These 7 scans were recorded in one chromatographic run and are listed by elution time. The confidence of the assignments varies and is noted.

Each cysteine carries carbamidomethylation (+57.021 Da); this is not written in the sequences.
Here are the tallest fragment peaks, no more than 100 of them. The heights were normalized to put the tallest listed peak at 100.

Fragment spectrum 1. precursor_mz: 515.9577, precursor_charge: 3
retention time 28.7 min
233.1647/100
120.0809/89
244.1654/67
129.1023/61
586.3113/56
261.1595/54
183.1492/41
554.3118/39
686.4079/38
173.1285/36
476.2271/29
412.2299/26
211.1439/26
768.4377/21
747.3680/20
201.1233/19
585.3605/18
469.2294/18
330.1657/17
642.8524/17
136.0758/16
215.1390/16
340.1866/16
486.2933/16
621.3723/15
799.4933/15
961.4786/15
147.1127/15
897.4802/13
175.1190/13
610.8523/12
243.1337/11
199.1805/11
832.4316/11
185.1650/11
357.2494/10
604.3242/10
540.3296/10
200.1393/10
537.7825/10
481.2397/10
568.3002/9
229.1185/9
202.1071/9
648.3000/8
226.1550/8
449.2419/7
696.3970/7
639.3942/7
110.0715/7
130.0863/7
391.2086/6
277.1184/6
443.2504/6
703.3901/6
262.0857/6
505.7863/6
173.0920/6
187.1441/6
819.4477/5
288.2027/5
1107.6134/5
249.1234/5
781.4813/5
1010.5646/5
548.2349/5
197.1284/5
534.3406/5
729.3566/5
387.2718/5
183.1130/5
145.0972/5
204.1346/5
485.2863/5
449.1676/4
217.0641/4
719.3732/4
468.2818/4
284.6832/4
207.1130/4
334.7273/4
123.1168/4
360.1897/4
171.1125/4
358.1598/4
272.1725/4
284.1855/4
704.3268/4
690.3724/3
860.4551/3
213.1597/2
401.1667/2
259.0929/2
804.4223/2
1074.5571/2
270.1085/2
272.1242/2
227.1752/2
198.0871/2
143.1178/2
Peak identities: y1 at 175.1190, y4 at 476.2271, y5 at 604.3242, y6 at 703.3901, y7 at 832.4316, y8 at 961.4786, y8^2+ at 481.2397, y9 at 1074.5571, y9^2+ at 537.7825, y10^2+ at 586.3113, y10^3+ at 391.2086, y11^2+ at 642.8524, b2 at 261.1595, y4-CH4SO at 412.2299, y6-CH4SO at 639.3942, y7-CH4SO at 768.4377, y8-CH4SO at 897.4802, y8-CH4SO^2+ at 449.2419, y9-CH4SO at 1010.5646, y9-CH4SO^2+ at 505.7863, y10-CH4SO at 1107.6134, y10-CH4SO^2+ at 554.3118, y11-CH4SO^2+ at 610.8523, a2 at 233.1647, int PLE at 340.1866, int EEV at 358.1598, int PLEE at 469.2294, int PLEEV at 568.3002, F immonium at 120.0809
Match: IFLPLEEVKPGM[Oxidation]R selected as M+1 [very likely]; IFLPLEEVKP[Oxidation]GMR selected as M+1 [long shot]
Positional isomers that this scan does not fully resolve.

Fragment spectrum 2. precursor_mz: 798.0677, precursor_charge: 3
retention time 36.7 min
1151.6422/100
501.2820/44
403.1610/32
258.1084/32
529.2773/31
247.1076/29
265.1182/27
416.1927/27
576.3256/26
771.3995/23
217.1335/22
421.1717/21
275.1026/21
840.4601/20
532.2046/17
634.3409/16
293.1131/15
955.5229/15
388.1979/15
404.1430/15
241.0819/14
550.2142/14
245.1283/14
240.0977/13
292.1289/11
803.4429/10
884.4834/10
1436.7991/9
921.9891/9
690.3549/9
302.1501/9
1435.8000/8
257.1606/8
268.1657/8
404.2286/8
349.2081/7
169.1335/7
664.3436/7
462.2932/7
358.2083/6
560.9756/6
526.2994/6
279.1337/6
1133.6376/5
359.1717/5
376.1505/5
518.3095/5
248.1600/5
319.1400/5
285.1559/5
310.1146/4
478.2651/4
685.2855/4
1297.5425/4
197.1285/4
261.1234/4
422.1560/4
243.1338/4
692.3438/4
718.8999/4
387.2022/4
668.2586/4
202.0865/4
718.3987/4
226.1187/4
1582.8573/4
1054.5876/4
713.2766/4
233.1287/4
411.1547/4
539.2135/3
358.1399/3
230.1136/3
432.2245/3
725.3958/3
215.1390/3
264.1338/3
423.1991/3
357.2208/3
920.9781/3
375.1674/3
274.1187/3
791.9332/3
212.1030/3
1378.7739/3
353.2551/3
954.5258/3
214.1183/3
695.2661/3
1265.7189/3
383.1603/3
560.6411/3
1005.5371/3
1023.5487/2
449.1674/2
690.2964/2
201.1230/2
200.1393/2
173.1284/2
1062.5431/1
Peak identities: y2 at 248.1600, y3 at 349.2081, y4 at 462.2932, y6 at 634.3409, y7 at 771.3995, y8 at 884.4834, y9 at 955.5229, y9^2+ at 478.2651, y10 at 1054.5876, y11 at 1151.6422, y11^2+ at 576.3256, y14 at 1378.7739, y15 at 1435.8000, y15^2+ at 718.3987, y16 at 1582.8573, y16^2+ at 791.9332, y17^2+ at 840.4601, y18^2+ at 921.9891, b2 at 293.1131, b3 at 421.1717, b4 at 550.2142, b5 at 713.2766, y11-H2O at 1133.6376, b2-H2O at 275.1026, b3-H2O at 403.1610, b3-NH3 at 404.1430, b4-H2O at 532.2046, b5-H2O at 695.2661, a2 at 265.1182, a5 at 685.2855, int PV-CO at 169.1335, int PV at 197.1285, int IT at 215.1390, int PF-CO at 217.1335, int QQ[Deamidated]-CO at 230.1136, int YP-CO at 233.1287, int PF at 245.1283, int QQ[Deamidated] at 258.1084, int YP at 261.1234, int YQ-CO at 264.1338, int GIP at 268.1657, int GGGI at 285.1559, int YQ at 292.1289, int PFG at 302.1501, int HGD at 310.1146, int FGGG at 319.1400, int PFGG at 359.1717, int PFGGG at 416.1927, int IHGD at 423.1991, int PVAIH at 518.3095, int PFGGGI at 529.2773, y15^2+ M+1 at 718.8999, y15 M+1 at 1436.7991
Match: EYQQ[Deamidated]YPFGGGIPVAIHGDITTK [toss-up]; EYQ[Deamidated]QYPFGGGIPVAIHGDITTK [long shot]

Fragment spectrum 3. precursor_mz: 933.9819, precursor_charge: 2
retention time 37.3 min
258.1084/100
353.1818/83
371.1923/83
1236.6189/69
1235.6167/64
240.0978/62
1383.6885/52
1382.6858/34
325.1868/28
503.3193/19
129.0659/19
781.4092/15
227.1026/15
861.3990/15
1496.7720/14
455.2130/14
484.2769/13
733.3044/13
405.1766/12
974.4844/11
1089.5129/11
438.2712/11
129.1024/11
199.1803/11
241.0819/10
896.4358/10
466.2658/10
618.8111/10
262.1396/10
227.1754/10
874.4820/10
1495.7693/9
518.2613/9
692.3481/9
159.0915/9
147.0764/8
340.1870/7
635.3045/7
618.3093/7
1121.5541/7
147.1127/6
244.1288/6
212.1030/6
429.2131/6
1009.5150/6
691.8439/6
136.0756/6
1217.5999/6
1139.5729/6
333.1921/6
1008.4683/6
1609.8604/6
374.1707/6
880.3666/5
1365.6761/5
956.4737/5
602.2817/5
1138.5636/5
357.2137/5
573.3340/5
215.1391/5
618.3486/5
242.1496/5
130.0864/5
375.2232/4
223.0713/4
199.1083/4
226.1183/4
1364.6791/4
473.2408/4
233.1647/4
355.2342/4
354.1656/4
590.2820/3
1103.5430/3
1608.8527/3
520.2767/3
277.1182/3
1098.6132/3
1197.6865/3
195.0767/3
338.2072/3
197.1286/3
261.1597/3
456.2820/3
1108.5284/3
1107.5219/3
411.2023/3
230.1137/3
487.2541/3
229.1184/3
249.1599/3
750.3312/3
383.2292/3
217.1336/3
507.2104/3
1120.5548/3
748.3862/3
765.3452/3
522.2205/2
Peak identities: y1 at 147.1127, y2 at 262.1396, y3 at 375.2232, y4 at 503.3193, y5 at 618.3486, y6 at 781.4092, y7 at 896.4358, y8 at 1009.5150, y9 at 1138.5636, y10 at 1235.6167, y10^2+ at 618.3093, y11 at 1382.6858, y11^2+ at 691.8439, y12 at 1495.7693, y12^2+ at 748.3862, y13 at 1608.8527, b2 at 258.1084, b3 at 371.1923, b4 at 484.2769, y1-H2O at 129.1024, y1-NH3 at 130.0864, y2-H2O at 244.1288, y3-H2O at 357.2137, y9-H2O at 1120.5548, y10-H2O at 1217.5999, y11-H2O at 1364.6791, b2-H2O at 240.0978, b2-NH3 at 241.0819, b3-H2O at 353.1818, b3-NH3 at 354.1656, b4-H2O at 466.2658, a2 at 230.1137, a4 at 456.2820, int PE-CO at 199.1083, int LI-CO at 199.1803, int PE at 227.1026, int LI at 227.1754, int ID at 229.1184, int IF-CO at 233.1647, int QL at 242.1496, int IF at 261.1597, int PEI at 340.1870, int QLI at 355.2342, int FPE at 374.1707, int PEID at 455.2130, int IFPE at 487.2541, int IDYD at 507.2104, int YDKI at 520.2767, int DYDK at 522.2205, int PEIDYD at 733.3044, Y immonium at 136.0756, y10^2+ M+1 at 618.8111, y11^2+ M+1 at 692.3481, y9-H2O M+1 at 1121.5541, y9 M+1 at 1139.5729, y10 M+1 at 1236.6189, y11-H2O M+1 at 1365.6761, y11 M+1 at 1383.6885, y12 M+1 at 1496.7720, y13 M+1 at 1609.8604
Match: EQLIFPEIDYDKIDK selected as M+1 [near certain]

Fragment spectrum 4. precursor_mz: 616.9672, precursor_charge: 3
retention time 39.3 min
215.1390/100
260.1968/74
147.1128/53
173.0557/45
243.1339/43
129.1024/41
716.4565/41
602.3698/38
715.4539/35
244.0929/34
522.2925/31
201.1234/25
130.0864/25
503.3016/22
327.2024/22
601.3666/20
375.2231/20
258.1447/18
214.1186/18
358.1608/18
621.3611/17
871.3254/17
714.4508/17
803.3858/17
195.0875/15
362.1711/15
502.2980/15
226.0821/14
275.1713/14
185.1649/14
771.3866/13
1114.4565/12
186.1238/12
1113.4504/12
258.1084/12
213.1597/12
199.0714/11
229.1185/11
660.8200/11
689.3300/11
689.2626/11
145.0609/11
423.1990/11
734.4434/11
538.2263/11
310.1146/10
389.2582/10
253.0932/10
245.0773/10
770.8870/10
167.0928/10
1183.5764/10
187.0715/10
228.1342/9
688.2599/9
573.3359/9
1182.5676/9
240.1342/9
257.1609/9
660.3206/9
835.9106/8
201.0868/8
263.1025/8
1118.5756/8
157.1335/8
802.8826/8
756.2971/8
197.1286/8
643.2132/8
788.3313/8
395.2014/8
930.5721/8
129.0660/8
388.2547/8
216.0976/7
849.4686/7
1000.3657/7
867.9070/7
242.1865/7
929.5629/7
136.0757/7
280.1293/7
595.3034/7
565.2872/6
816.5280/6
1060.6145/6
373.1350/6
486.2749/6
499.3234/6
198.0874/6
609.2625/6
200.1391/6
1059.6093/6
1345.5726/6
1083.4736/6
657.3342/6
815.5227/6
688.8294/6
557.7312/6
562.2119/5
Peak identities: y1 at 147.1128, y2 at 260.1968, y3 at 375.2231, y4 at 522.2925, y5 at 621.3611, y6 at 734.4434, y7 at 849.4686, y10 at 1182.5676, y11^2+ at 660.3206, y12^2+ at 688.8294, y14^2+ at 802.8826, b2 at 243.1339, b3 at 358.1608, b10 at 1113.4504, y1-H2O at 129.1024, y1-NH3 at 130.0864, y2-H2O at 242.1865, y10-CH4SO at 1118.5756, y14-CH4SO^2+ at 770.8870, a2 at 215.1390, int GHD at 310.1146, int VFD at 362.1711, int DIGH at 423.1990, y11^2+ M+1 at 660.8200, y12^2+ M+1 at 689.3300, y14-CH4SO^2+ M+1 at 771.3866, y14^2+ M+1 at 803.3858, b10 M+1 at 1114.4565, y10 M+1 at 1183.5764
Match: LEDIGHDAM[Oxidation]DLVFDIK selected as M+2 [near certain]

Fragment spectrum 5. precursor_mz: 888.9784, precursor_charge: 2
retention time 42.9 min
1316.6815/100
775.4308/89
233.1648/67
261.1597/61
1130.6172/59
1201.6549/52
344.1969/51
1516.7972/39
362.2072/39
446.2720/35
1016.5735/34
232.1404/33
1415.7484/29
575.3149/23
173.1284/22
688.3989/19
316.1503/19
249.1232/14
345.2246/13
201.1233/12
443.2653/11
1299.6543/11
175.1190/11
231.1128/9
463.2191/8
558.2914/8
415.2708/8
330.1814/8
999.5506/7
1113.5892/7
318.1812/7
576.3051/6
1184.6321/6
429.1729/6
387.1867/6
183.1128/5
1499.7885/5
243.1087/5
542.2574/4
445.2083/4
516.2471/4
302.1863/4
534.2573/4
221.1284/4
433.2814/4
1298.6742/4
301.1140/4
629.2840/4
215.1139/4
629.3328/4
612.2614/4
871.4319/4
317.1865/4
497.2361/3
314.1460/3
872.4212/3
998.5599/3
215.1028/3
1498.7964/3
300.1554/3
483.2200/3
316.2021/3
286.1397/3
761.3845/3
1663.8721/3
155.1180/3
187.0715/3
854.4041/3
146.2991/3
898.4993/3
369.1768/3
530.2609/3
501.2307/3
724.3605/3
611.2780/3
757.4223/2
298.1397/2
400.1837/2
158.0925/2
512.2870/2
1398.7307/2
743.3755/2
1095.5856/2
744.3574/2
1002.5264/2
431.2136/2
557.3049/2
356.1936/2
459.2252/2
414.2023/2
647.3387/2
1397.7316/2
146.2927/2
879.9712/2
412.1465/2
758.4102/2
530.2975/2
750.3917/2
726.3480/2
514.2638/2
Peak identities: -
Match: not identified

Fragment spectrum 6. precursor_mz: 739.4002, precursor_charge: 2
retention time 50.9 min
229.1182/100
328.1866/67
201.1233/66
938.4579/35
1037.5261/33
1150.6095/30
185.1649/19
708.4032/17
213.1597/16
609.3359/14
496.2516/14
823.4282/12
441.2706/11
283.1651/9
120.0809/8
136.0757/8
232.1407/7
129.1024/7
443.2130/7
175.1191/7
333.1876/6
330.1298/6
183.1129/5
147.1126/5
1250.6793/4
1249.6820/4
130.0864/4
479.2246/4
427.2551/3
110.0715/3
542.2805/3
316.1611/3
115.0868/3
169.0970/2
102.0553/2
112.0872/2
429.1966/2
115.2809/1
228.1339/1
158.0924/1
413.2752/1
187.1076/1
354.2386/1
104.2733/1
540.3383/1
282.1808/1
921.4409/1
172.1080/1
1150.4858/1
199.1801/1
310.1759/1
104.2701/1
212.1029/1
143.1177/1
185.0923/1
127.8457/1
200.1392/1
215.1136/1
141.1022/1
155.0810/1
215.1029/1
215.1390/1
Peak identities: -
Match: no peptide assigned

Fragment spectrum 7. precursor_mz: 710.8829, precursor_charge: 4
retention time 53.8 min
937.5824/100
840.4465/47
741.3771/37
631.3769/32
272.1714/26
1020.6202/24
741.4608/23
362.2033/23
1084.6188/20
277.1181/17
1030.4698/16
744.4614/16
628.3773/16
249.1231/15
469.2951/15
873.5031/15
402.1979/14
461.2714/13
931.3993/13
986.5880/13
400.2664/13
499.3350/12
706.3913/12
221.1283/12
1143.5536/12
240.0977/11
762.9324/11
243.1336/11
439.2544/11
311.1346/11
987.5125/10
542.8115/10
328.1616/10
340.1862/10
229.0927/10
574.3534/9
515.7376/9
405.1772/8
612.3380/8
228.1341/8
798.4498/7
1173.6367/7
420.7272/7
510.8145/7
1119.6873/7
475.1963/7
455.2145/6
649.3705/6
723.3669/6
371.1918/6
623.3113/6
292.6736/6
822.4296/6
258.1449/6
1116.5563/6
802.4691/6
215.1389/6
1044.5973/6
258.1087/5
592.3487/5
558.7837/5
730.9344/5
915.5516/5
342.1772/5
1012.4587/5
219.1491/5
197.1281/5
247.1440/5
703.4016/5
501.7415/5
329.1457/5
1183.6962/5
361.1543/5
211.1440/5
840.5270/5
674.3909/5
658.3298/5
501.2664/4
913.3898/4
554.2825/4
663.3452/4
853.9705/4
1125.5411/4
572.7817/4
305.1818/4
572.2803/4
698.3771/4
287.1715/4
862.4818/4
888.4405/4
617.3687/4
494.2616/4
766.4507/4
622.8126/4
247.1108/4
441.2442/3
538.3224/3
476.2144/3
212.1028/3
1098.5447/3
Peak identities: y2 at 272.1714, y3 at 400.2664, y4 at 499.3350, y5 at 628.3773, y6 at 741.4608, y7 at 840.5270, y8 at 937.5824, y8^2+ at 469.2951, y9 at 1084.6188, y9^2+ at 542.8115, y10 at 1183.6962, y10^2+ at 592.3487, y11^2+ at 649.3705, y12^2+ at 706.3913, y13^2+ at 762.9324, y14^2+ at 798.4498, y15^2+ at 862.4818, b3 at 287.1715, b4 at 402.1979, b6 at 612.3380, b7 at 741.3771, b7^2+ at 371.1918, b8 at 840.4465, b8^2+ at 420.7272, b9 at 987.5125, b9^2+ at 494.2616, b10 at 1116.5563, b10^2+ at 558.7837, b11^2+ at 622.8126, b12^2+ at 658.3298, y9-CH4SO at 1020.6202, y9-CH4SO^2+ at 510.8145, y10-CH4SO at 1119.6873, y11-CH4SO^2+ at 617.3687, y12-CH4SO^2+ at 674.3909, y13-CH4SO^2+ at 730.9344, y14-CH4SO^2+ at 766.4507, y15-NH3^2+ at 853.9705, b7-H2O at 723.3669, b8-H2O at 822.4296, b10-H2O at 1098.5447, int PV at 197.1281, int PL at 211.1440, int LE-CO at 215.1389, int VF-CO at 219.1491, int LN at 228.1341, int NN at 229.0927, int EQ-H2O at 240.0977, int LE at 243.1336, int VM[Oxidation] at 247.1108, int VF at 247.1440, int FE-CO at 249.1231, int EQ at 258.1087, int FE at 277.1181, int EQA-H2O at 311.1346, int NNV at 328.1616, int EQA at 329.1457, int PLE at 340.1862, int LNN at 342.1772, int NVM[Oxidation] at 361.1543, int FEQ at 405.1772, int PLEV at 439.2544, int LNNV at 441.2442, int DPLE at 455.2145, int NNVM[Oxidation] at 475.1963, int FEQA at 476.2144, int PVLEV at 538.3224, b11^2+ M+1 at 623.3113
Match: TGKDPLEVFEQALNNVM[Oxidation]PVLEVKPR selected as M+1 [near certain]

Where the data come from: Recorded for this sample: organism: SEM1b microbial consortium (Ruminiclostridium thermocellum, Coprothermobacter proteolyticus, Methanothermobacter thermautotrophicus and others); material: cells from culture; medium: spruce cellulose medium; time: 13 h. The proteins had been digested by trypsin. Mass spectrometer: Q Exactive. Fragmentation method: HCD.